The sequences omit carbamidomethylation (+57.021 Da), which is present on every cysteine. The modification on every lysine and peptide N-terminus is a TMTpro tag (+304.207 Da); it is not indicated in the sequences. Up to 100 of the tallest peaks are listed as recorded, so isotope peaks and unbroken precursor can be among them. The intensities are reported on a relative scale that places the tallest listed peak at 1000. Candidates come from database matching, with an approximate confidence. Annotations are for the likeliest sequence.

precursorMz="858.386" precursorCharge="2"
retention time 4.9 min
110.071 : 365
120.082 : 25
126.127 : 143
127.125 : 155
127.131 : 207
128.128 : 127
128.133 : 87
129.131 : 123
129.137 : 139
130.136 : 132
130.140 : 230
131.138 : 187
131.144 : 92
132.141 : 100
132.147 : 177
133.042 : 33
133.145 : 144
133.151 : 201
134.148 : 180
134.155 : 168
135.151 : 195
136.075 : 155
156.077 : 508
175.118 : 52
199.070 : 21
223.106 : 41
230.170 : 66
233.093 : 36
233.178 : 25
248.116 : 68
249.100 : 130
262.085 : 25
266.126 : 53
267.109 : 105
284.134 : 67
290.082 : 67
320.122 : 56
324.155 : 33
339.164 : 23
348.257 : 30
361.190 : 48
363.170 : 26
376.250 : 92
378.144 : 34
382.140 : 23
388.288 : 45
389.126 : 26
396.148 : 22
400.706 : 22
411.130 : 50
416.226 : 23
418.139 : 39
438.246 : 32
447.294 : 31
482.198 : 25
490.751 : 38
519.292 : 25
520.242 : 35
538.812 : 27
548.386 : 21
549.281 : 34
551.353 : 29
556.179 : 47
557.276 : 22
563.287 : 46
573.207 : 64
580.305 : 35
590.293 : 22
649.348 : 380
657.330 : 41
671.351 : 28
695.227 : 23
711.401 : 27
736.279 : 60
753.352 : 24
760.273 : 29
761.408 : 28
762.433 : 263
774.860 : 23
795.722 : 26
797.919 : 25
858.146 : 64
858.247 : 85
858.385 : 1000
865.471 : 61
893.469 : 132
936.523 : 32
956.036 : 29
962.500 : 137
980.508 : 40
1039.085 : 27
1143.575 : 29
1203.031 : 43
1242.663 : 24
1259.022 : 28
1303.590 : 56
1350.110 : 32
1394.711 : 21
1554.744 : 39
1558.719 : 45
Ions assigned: 110.071 H immonium, 126.127 reporter ion, 127.125 reporter ion, 127.131 reporter ion, 128.128 reporter ion, 128.133 reporter ion, 129.131 reporter ion, 129.137 reporter ion, 130.136 reporter ion, 130.140 reporter ion, 131.138 reporter ion, 131.144 reporter ion, 132.141 reporter ion, 132.147 reporter ion, 133.042 C(cam) immonium, 133.145 reporter ion, 133.151 reporter ion, 134.148 reporter ion, 134.155 reporter ion, 135.151 reporter ion, 136.075 Y immonium, 156.077 y1, 262.085 int CE-CO, 266.126 y2-H2O, 267.109 y2-NH3, 284.134 y2, 290.082 int CE, 348.257 a1, 376.250 b1, 396.148 y3-NH3, 411.130 int SYC, 418.139 int CEQ, 447.294 b2, 556.179 y4-NH3, 573.207 y4, 649.348 b4, 736.279 y5, 762.433 b5, 858.385 prec++, 893.469 b6, 962.500 b7-H2O, 980.508 b7, 1143.575 b8, 1303.590 b9
Best hit: AASDLMSYCEQH (confident)
PTMs: only the fixed ones | Elemental formula: C65[13C]7H111N17[15N]2O25S2 | Calculated mass: 1714.7615 Da | Bond coverage: 10 of 11 | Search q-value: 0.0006 | Source protein: Guanine nucleotide-binding protein G(I)/G(S)/G(O) subunit gamma-7 (GNG7, O60262) | Position in protein: 31-42 | Specificity: one end was not made by the enzyme

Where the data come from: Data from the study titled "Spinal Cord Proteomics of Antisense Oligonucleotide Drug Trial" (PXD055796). Sample from Homo sapiens. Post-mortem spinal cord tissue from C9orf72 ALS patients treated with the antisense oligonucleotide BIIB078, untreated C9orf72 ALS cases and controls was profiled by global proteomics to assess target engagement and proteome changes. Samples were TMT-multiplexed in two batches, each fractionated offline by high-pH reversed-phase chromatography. Recorded for this sample: run type: fraction series; material: spinal cord tissue; extract: high-pH reversed-phase peptide fraction; fraction: 54. Proteolysis was carried out with trypsin. The peptide ions were fragmented by HCD; the mass spectrometer was Orbitrap Astral.